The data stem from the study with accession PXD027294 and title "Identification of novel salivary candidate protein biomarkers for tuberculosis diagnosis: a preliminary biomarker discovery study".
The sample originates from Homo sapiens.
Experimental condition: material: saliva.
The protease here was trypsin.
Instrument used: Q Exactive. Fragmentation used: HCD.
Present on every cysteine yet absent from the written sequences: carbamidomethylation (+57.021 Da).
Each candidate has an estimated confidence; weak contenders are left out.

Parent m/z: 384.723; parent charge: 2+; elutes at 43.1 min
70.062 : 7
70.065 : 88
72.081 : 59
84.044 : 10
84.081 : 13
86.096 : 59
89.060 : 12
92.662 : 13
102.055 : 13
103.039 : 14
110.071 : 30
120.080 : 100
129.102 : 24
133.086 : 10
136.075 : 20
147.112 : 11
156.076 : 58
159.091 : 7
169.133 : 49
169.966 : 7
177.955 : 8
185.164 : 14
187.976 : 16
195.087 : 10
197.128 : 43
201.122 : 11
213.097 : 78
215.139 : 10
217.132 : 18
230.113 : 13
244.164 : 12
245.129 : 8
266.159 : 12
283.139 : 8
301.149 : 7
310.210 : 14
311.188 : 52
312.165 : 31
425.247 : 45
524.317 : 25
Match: FPVIVGH, probability 99%
Formula: C38H57N9O8 | Share of listed intensity explained: 74% | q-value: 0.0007 | Peptide ends: one end was not made by the enzyme | Order not shown by the fragments: none
What each peak is:
70.062 : 7 [n/a]
70.065 : 88 [Imm-P]
72.081 : 59 [Imm-V]
84.044 : 10 [n/a]
84.081 : 13 [n/a]
86.096 : 59 [Imm-L/I]
89.060 : 12 [n/a]
92.662 : 13 [n/a]
102.055 : 13 [n/a]
103.039 : 14 [n/a]
110.071 : 30 [Imm-H]
120.080 : 100 [Imm-F]
129.102 : 24 [n/a]
133.086 : 10 [n/a]
136.075 : 20 [n/a]
147.112 : 11 [n/a]
156.076 : 58 [y1]
159.091 : 7 [n/a]
169.133 : 49 [PV-CO internal]
169.966 : 7 [n/a]
177.955 : 8 [n/a]
185.164 : 14 [n/a]
187.976 : 16 [n/a]
195.087 : 10 [y2-H2O]
197.128 : 43 [PV internal]
201.122 : 11 [n/a]
213.097 : 78 [y2]
215.139 : 10 [n/a]
217.132 : 18 [a2]
230.113 : 13 [n/a]
244.164 : 12 [n/a]
245.129 : 8 [b2]
266.159 : 12 [n/a]
283.139 : 8 [n/a]
301.149 : 7 [n/a]
310.210 : 14 [PVI internal]
311.188 : 52 [y6++]
312.165 : 31 [y3]
425.247 : 45 [y4]
524.317 : 25 [y5]